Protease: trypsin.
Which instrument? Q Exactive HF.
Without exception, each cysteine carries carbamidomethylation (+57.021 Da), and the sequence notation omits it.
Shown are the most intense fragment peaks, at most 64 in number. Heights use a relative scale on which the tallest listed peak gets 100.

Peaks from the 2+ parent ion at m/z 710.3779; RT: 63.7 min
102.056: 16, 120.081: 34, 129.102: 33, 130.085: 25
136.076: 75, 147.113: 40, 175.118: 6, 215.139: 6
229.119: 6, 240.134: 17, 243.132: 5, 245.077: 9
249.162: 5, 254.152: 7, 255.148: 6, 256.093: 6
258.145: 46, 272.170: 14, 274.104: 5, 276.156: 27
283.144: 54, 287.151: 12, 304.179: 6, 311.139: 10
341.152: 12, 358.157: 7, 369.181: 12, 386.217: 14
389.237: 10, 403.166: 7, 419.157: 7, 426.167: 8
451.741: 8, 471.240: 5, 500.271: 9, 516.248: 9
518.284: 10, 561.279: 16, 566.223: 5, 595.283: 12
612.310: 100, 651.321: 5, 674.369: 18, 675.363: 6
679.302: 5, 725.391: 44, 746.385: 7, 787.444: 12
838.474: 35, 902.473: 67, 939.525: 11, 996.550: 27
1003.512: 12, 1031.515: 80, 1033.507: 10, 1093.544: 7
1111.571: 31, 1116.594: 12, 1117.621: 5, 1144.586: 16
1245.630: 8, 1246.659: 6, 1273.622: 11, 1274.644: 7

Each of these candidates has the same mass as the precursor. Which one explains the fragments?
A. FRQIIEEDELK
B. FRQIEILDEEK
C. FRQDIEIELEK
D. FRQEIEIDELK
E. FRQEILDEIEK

(E)
For the b and y ions, the match counts are 7 for A, 9 for B, 11 for C, 9 for D and 15 for E.

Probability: 99%
Ion assignments:
m/z 102.06: imm(E)
m/z 120.08: imm(F)
m/z 129.10: y_1-18
m/z 130.09: y_1-17
m/z 147.11: y_1
m/z 215.14: int. EI-28
m/z 229.12: int. LD
m/z 243.13: int. EI
m/z 245.08: int. DE
m/z 258.15: y_2-18
m/z 276.16: y_2
m/z 287.15: b_2-17
m/z 304.18: b_2
m/z 389.24: y_3
m/z 451.74: b_7^2
m/z 500.27: y_4-18
m/z 518.28: y_4
m/z 561.28: b_4
m/z 674.37: b_5
m/z 746.39: y_6
m/z 787.44: b_6
m/z 902.47: b_7
m/z 1031.52: b_8
m/z 1116.59: y_9
m/z 1144.59: b_9
m/z 1273.62: b_10
Likely also present: YFDGTIIPENPR [z=2] - y_1 175.12, y_2 272.17, b_2 311.14, y_3 386.22, b_3 426.17, y_5 612.31, y_6 725.39, y_7 838.47, y_8 939.53, y_9 996.55, y_10 1111.57